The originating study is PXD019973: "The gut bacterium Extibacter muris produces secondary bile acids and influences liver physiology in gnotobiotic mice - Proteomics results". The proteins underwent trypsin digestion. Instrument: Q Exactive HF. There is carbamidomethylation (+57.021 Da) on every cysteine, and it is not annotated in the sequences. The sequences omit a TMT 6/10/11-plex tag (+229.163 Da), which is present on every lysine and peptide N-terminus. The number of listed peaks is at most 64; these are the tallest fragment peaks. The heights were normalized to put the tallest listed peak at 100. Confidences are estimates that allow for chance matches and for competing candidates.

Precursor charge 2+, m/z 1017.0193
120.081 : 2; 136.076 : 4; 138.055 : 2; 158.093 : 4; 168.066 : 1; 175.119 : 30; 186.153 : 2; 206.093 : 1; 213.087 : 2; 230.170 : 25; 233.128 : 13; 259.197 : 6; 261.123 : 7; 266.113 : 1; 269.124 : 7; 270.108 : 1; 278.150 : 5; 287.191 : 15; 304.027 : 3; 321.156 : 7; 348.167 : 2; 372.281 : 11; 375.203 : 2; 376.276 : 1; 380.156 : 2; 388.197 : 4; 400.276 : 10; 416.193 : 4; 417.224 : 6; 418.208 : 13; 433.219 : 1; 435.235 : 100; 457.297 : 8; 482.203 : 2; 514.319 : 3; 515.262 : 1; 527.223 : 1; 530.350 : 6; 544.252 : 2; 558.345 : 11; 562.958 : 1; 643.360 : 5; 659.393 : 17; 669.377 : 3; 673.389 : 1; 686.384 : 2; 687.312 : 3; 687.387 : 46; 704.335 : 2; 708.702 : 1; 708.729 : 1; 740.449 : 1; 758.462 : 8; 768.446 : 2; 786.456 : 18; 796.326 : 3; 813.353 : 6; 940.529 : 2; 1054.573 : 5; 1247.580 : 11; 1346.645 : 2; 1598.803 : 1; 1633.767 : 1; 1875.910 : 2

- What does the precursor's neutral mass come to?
  M = (m/z − 1.00728) × 2 = 2032.024 Da.

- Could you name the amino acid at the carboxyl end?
  It is arginine (R).

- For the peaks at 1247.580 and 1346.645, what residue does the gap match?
  For a gap of 99.065, the match is valine (V), with residue mass 99.068.

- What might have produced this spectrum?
  GLGTEVPGNFQGPDPYR, probability 0.99

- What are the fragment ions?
  175.119 = y1, 435.235 = y3, 704.335 = y6, 1247.580 = y11, 1346.645 = y12, 1633.767 = y15, 287.191 = b1, 400.276 = b2, 457.297 = b3, 558.345 = b4, 687.387 = b5, 786.456 = b6, 940.529 = b8, 1054.573 = b9, 1598.803 = b14, 158.093 = y1-NH3, 321.156 = y2-NH3, 417.224 = y3-H2O, 418.208 = y3-NH3, 687.312 = y6-NH3, 669.377 = b5-H2O, 768.446 = b6-H2O, 259.197 = a1, 372.281 = a2, 530.350 = a4, 659.393 = a5, 758.462 = a6, 213.087 = int PD, 233.128 = int PY-CO, 261.123 = int PY, 269.124 = int PGN, 270.108 = int GPD, 416.193 = int PGNF, 544.252 = int PGNFQ, 120.081 = immonium F, 136.076 = immonium Y, 230.170 = tag ion

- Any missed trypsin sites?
  The peptide contains none.

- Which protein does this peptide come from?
  Transmembrane protein 205 (Tmem205, Q91XE8), residues 125 to 141.

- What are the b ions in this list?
  b1, b2, b3, b4, b5, b6, b8, b9 and b14.

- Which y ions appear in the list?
  y1, y3, y6, y11, y12 and y15.